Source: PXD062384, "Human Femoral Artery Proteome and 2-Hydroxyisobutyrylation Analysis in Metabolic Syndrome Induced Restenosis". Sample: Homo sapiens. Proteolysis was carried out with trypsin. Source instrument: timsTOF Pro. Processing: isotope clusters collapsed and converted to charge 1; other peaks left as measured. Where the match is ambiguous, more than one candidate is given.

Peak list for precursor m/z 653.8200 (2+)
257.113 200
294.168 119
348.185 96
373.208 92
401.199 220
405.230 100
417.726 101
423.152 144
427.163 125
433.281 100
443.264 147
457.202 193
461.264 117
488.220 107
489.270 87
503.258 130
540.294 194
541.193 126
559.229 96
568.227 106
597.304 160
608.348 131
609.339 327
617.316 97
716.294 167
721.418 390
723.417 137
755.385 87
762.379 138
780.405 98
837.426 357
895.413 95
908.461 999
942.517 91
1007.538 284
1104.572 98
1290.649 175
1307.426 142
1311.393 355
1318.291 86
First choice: DSYGYIFLSNK - near certain
Formula: C61H87N13O19
Share of listed intensity explained: 16%
Species: Homo sapiens
Measured neutral mass: 1305.625 Da
Peaks accounted for: 348.185: y3+, 423.152: b4+, 443.264: y4-H2O+, 461.264: y4+, 608.348: y5+, 721.418: y6+, 1104.572: y9+